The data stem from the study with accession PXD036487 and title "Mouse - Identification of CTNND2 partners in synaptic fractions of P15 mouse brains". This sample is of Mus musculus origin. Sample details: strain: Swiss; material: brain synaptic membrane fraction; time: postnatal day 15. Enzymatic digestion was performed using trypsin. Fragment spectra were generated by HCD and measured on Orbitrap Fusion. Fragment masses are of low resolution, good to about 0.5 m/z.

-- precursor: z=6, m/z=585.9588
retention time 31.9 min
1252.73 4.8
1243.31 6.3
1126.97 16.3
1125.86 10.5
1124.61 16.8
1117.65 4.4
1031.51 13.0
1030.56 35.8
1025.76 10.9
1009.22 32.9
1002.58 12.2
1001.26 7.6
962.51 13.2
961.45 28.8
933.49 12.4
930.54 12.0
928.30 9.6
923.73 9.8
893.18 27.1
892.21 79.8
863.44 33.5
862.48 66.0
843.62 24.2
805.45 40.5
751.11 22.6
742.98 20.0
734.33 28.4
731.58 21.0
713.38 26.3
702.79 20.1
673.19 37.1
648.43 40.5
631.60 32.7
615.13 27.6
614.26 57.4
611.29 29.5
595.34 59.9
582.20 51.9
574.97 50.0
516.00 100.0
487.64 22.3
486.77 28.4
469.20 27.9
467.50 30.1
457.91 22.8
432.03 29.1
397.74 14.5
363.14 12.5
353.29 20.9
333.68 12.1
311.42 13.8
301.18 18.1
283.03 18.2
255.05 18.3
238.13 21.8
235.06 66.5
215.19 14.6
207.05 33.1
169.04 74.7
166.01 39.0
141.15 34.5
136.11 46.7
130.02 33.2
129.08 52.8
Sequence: EGGGGSPAYHLPHPHPHPPQHAQYVGPYRLEK
Certainty: good
Molecular formula: C160H228N48O43
Monoisotopic mass: 3509.7130 Da
Precursor error: -1.1 ppm
Intensity explained: 38%
Bond coverage: 11 of 31
From protein: Serine/threonine-protein kinase BRSK1 (Brsk1, Q5RJI5)
Location: 7-38
Precursor neutral mass: 3509.709 Da
Residues whose order the peaks leave open: E1-G4, G5-L11, P12-H13, P14-H15, P16-H17, P19-A22, P27-K32
Explained peaks:
892.21 y15++
169.04 b2-H2O
862.48 y7
595.34 b8-H2O
129.08 y1-H2O
136.11 Imm-Y
805.45 y6
673.19 y17+++
863.44 y7 iso1
1009.22 y17++
432.03 y7++
961.45 y8
843.62 y14++
751.11 y19+++
283.03 b4-H2O
301.18 b4
1124.61 y9
962.51 y8 iso1
1243.31 y21++
1252.73 y10